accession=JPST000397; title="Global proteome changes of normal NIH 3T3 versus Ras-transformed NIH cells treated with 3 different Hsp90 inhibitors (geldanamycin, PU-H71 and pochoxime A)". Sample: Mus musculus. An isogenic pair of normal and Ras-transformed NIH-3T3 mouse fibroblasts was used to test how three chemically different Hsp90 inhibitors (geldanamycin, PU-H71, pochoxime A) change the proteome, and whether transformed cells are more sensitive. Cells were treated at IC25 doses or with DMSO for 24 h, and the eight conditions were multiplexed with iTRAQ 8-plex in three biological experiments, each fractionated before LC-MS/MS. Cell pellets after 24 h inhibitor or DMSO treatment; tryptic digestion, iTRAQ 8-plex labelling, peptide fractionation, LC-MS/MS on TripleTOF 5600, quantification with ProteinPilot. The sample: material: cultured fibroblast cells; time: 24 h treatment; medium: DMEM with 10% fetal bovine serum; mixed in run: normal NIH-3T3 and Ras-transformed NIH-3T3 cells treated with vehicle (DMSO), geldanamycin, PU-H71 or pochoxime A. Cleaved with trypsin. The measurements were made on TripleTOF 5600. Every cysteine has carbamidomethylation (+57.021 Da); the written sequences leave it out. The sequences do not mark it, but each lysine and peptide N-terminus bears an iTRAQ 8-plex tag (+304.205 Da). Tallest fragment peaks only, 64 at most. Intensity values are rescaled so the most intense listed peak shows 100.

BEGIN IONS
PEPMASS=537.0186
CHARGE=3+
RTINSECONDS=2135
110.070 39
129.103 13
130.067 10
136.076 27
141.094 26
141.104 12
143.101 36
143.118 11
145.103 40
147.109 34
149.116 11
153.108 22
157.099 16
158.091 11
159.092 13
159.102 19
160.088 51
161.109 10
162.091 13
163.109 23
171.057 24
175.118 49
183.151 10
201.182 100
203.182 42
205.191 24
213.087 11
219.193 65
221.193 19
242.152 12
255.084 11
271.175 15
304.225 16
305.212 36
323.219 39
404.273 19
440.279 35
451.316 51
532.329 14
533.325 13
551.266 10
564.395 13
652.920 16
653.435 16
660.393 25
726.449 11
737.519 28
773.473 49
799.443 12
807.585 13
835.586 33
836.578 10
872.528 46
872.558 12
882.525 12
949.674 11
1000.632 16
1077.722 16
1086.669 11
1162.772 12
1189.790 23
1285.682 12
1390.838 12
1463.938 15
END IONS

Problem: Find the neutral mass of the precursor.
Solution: The m/z less the proton mass (1.00728), all multiplied by 3, is 1608.034 Da.

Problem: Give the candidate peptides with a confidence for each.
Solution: KVLQLMLR [confident]

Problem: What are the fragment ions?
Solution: 158.091: y1-17, 175.118: y1, 271.175: y2-17, 305.212: tag ion, 532.329: y4, 652.920: b6-17^2, 660.393: y5, 737.519: b1, 773.473: y6, 836.578: b2, 872.528: y7, 949.674: b3, 1077.722: b4

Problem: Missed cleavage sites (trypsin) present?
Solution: 1 in total, after K1.

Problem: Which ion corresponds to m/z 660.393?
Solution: m/z 660.393: y5, the last 5 residues (QLMLR), charge 1+.

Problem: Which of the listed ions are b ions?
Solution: b1, b2, b3 and b4.